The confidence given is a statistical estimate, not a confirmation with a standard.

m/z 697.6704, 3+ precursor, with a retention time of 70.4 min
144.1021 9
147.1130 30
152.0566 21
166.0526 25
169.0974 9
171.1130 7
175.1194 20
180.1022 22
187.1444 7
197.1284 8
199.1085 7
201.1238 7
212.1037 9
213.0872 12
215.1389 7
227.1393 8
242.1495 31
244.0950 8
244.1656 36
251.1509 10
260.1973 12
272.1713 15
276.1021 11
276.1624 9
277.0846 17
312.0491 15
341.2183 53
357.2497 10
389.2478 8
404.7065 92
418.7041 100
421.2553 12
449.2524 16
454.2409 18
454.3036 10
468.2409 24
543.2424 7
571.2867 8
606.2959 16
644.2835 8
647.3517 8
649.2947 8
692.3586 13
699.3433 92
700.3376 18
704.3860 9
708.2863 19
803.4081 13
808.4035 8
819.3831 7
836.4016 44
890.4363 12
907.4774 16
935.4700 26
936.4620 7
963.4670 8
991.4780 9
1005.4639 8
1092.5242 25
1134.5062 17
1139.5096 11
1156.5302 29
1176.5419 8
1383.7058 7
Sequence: DDRIAQHVPTLHPTSEQM[Oxidation] (confidence 90%)
Molecular formula: C87H139N27O31S
Error: +2.0 ppm
Intensity explained: 43%
Backbone bonds with an ion: 6 of 17
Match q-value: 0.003
Protein match: Small COPII coat GTPase SAR1 (sar-1, Q23445)
Location: 43-60
Precursor neutral mass: 2089.989 Da
Fragment ions:
| m/z | ion |
|---|---|
| 166.0526 | y_1+ |
| 708.2863 | y_6+ |
| 1156.5302 | y_10+ |
| 571.2867 | b_5+ |
| 699.3433 | b_6+ |
| 836.4016 | b_7+ |
| 418.7041 | b_7++ |
| 935.4700 | b_8+ |
| 468.2409 | b_8++ |
| 1383.7058 | b_12+ |
| 692.3586 | b_12++ |
| 963.4670 | b_17++ |
| 276.1021 | y_2-H2O+ |
| 277.0846 | y_2-NH3+ |
| 1139.5096 | y_10-NH3+ |
| 819.3831 | b_7-NH3+ |
| 890.4363 | b_16-H2O++ |
| 808.4035 | a_7+ |
| 907.4774 | a_8+ |
| 449.2524 | PTLH internal |
| 543.2424 | PTSEQ internal |
| 647.3517 | PTLHPT internal |

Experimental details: Species in the dataset: Caenorhabditis elegans and Homo sapiens. Proteolysis: trypsin. Measured on Q Exactive HF (HCD).